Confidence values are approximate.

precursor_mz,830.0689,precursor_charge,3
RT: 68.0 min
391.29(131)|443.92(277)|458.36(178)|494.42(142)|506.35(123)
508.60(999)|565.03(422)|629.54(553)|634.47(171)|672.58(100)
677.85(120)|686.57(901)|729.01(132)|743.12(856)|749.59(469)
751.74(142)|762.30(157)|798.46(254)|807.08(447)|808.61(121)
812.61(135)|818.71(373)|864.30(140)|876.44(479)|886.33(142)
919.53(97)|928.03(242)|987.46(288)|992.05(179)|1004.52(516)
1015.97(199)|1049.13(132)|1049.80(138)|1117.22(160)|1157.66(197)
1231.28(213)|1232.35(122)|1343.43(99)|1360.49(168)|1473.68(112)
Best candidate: [TMT6plex]-LDYQHEIENLQNQQDSER
Certainty: near certain
PTMs: a TMT 6/10/11-plex tag on the N-terminus; Formula: C101[13C]4H163N30[15N]O39; Monoisotopic mass: 2487.1829 Da; Precursor error: +0.8 ppm; Intensity explained: 78%; Cleavages seen: 14 of 17; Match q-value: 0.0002; From protein: CAP-Gly domain-containing linker protein 1 (CLIP1, P30622); Species: Homo sapiens; Observed mass: 2487.185 Da
Fragment matches: 508.60 -> b6^2 | 686.57 -> b9^2 | 743.12 -> b10^2 | 629.54 -> b8^2 | 1004.52 -> y8 | 876.44 -> y7 | 749.59 -> b4 | 807.08 -> b11^2 | 565.03 -> b7^2 | 987.46 -> y8-NH3 or a6 | 443.92 -> b5^2 | 928.03 -> b13^2 | 1015.97 -> y16^2 | 1157.66 -> b17^2 | 992.05 -> b14^2 | 458.36 -> b2 | 634.47 -> y5 | 1360.49 -> y11 | 762.30 -> y6 | 886.33 -> b5 | 864.30 -> b12^2 | 1049.80 -> b15^2 | 391.29 -> y3 | 506.35 -> y4 | 1473.68 -> y12

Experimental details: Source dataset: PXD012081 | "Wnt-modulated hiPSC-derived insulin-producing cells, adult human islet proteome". This one is from Homo sapiens. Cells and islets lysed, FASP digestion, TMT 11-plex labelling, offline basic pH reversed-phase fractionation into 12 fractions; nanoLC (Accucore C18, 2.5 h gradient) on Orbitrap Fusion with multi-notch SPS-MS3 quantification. Protease for the digest: trypsin. Which instrument and fragmentation? Orbitrap Fusion and CID. Fragment tolerance: 0.5 m/z.